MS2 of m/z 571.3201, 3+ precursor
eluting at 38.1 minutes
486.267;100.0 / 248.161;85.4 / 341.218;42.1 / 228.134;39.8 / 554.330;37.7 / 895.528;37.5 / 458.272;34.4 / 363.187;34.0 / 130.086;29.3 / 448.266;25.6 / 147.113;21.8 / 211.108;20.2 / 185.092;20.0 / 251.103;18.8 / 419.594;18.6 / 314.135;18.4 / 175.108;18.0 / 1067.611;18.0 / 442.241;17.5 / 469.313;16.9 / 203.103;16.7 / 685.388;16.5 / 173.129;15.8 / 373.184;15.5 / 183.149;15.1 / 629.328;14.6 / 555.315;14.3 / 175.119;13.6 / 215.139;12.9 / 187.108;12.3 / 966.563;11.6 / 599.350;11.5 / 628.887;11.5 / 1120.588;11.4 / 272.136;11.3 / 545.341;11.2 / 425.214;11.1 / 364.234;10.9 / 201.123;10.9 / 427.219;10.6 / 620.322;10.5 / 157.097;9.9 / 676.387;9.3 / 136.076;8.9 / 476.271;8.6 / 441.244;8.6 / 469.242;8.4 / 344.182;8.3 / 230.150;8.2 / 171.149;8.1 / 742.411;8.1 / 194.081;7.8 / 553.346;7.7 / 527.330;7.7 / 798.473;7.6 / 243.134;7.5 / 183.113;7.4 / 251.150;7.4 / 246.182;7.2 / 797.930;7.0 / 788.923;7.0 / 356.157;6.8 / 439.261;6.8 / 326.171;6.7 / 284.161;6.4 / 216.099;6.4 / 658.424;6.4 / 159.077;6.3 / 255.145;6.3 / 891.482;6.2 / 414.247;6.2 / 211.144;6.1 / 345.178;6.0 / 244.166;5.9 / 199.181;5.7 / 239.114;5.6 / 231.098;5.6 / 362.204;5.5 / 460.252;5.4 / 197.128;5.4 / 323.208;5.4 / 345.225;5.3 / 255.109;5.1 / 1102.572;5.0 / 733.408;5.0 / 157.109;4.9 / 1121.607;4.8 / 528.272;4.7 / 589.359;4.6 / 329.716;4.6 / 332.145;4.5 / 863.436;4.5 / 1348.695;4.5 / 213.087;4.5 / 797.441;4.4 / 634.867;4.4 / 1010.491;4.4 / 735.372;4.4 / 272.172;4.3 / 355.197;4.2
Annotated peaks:
147.11	y1
244.17	y2
341.22	y3
469.31	y4
685.39	y6
798.47	y7
895.53	y8
448.27	y8++
966.56	y9
1067.61	y10
203.10	b2
332.15	b3
130.09	y1-NH3
323.21	y3-H2O
284.16	y5-NH3++
439.26	y8-H2O++
797.44	y15-NH3++
185.09	b2-H2O
314.14	b3-H2O
427.22	b4-H2O
528.27	b5-H2O
175.11	a2
326.17	internal TEL-H2O
344.18	internal TEL
345.18	internal TDK
555.32	internal PLTDK
Suggested sequence: TTELTVTAPLTDKPPK 0.99
Modifications: none
Calculated monoisotopic mass: 1710.9404 Da
Precursor mass error: -1.1 ppm
Explained intensity: 30%
Cleavages seen: 11 of 15
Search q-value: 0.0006
From protein: Interleukin-1 receptor accessory protein-like 1 (Il1rapl1, P59823)
Taxon: Mus musculus
Order not fixed by the main ion series: L4-V6, T11-D12

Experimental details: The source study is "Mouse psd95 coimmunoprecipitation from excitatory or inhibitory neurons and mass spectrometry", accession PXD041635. The origin of the sample is Mus musculus. Recorded for this sample: genotype: PSD95-GFP knock-in, Cre in CaMKII excitatory neurons; neuron type: excitatory; extract: GFP nanobody pull-down of PSD95 complexes. The protein sample was treated with trypsin for digestion. For these measurements the instrument was LTQ and fragmentation was done by HCD.